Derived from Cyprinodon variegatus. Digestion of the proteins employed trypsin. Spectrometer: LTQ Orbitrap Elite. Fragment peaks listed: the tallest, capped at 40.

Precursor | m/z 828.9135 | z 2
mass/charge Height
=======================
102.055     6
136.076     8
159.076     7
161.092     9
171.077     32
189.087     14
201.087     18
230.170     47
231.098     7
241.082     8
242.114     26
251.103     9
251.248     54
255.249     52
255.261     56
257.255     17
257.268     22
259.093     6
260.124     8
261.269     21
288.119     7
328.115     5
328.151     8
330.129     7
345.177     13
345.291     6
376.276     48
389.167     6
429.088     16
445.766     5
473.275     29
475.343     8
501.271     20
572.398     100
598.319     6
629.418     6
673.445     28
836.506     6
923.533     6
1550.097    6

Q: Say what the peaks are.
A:
mz,ion
376.276,y1
475.343,y2
572.398,y3
673.445,y4
836.506,y5
923.533,y6
189.087,b2
260.124,b3
389.167,b4
171.077,b2-H2O
242.114,b3-H2O
161.092,a2
288.119,SAE internal
330.129,AEE internal
102.055,E immonium
136.076,Y immonium
230.170,intact tag

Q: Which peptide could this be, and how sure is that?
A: TSAEEDTSYTPVK(tmt) (99%)

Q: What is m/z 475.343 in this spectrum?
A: That peak, m/z 475.343, is y2: the last 2 residues (VK), charge 1+.